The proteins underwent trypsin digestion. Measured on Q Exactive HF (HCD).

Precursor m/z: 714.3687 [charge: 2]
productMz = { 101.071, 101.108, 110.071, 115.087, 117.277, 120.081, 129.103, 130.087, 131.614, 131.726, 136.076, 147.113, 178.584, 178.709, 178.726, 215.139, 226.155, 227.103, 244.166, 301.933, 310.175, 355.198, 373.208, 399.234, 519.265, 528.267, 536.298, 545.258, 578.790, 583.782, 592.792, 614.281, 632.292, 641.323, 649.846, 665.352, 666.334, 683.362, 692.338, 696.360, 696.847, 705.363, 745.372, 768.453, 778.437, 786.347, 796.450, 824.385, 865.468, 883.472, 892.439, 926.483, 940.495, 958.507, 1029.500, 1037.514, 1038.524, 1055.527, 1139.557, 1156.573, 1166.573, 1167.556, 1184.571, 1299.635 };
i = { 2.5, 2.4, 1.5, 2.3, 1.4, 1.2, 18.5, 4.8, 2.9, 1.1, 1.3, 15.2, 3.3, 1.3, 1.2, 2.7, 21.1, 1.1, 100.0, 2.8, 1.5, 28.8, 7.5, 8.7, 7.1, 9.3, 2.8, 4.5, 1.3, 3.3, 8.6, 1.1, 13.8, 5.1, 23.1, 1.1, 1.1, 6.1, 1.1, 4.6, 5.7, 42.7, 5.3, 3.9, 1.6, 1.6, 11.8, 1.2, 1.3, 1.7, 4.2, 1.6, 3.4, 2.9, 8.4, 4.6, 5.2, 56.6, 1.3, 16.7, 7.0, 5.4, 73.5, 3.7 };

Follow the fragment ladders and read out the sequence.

Precursor at m/z 714.3687 and 2+, hence neutral mass 1426.723 Da.

y-ion ladder, read starting at the C-terminus, from H2O plus a proton (19.018):
y1 147.113: +128.095 = K
y2 244.166: +97.053 = P
y3 373.208: +129.042 = E
y5 545.258: +172.050 = maybe D + G; order not shown
y6 632.292: +87.034 = S
y7 745.372: +113.080 = L/I
y8 892.439: +147.067 = F
y9 1029.500: +137.061 = H
From the end of the y ladder to the whole peptide (MH+): 398.23 = an unresolved gap

The b series goes from the N-terminus, and its starting value is a proton (1.007):
b ion 399.234: +398.227 = an unresolved gap
b ion 536.298: +137.064 = H
b ion 683.362: +147.064 = F
b ion 796.450: +113.088 = L/I
b ion 883.472: +87.022 = S
b ion 940.495: +57.023 = G
b ion 1055.527: +115.032 = D
b ion 1184.571: +129.044 = E
From the last b ion to the whole peptide (MH+, less water): 225.15 = maybe K + P; order not shown

Result: <398.227>HFLSGDEPK, incomplete where a mass is shown. I and L are not distinguished.

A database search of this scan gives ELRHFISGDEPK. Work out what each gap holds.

398.227 Da is ELR, whose residues add up to 398.228.
Peptide mass: 1426.720 Da (calculated).

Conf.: 99%
Peak assignments: 244.17 is y2; 1184.57 is b10; 1055.53 is b9; 705.36 is precursor-H2O^2; 355.20 is y3-H2O; 649.85 is y11^2; 226.16 is y2-H2O; 129.10 is y1-H2O; 1156.57 is a10; 147.11 is y1; 632.29 is y6; 796.45 is b6; 528.27 is b9^2; 399.23 is b3; 592.79 is b10^2; 1029.50 is y9; 373.21 is y3; 519.27 is b4-NH3; 683.36 is b5; 1167.56 is b10-NH3; 745.37 is y7; 1038.52 is b9-H2O isotope; 130.09 is y1-NH3; 1037.51 is b9-H2O; 545.26 is y5; 892.44 is y8; 768.45 is a6; 940.50 is b8; 583.78 is b10-H2O^2; 536.30 is b4; 215.14 is a2; 101.11 is Imm-K; 883.47 is b7; 778.44 is b6-H2O; 110.07 is Imm-H; 865.47 is b7-H2O; 120.08 is Imm-F; 227.10 is int. EP; 614.28 is y6-H2O; 666.33 is b5-NH3; 665.35 is b5-H2O